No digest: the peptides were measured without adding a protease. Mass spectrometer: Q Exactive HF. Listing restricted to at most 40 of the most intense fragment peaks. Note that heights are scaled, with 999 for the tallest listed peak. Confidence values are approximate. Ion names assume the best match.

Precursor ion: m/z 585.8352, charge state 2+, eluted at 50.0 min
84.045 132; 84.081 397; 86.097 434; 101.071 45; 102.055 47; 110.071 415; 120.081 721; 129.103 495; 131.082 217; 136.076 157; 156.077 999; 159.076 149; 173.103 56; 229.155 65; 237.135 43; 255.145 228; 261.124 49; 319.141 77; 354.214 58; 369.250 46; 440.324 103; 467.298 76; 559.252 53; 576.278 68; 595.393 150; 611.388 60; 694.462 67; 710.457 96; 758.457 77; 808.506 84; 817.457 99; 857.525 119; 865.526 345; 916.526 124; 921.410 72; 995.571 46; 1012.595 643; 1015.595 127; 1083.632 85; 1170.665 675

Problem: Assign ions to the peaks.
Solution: 156.077 (y1) | 255.145 (y2) | 354.214 (y3) | 467.298 (y4) | 595.393 (y5) | 694.462 (y6) | 808.506 (y7) | 865.526 (y8) | 1012.595 (y9) | 1083.632 (y10) | 159.076 (b2) | 576.278 (b6) | 817.457 (b8) | 916.526 (b9) | 1015.595 (b10) | 237.135 (y2-H2O) | 995.571 (y9-NH3) | 559.252 (b6-NH3) | 131.082 (a2) | 1170.665 (precursor) | 319.141 (internal-FGN) | 440.324 (internal-VKLV) | 84.081 (Imm-K-NH3) | 86.097 (Imm-L/I) | 110.071 (Imm-H) | 120.081 (Imm-F)

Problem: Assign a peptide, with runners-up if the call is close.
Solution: SAFGNVKLVVH
Probability: 0.99

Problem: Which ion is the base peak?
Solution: m/z 156.077 is y1: the last residue (H), charge 1+.

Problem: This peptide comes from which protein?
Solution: Rho-related BTB domain-containing protein 3 (RHOBTB3, O94955, Homo sapiens), residues 61 to 71.

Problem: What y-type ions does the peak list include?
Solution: y1, y2, y3, y4, y5, y6, y7, y8, y9 and y10.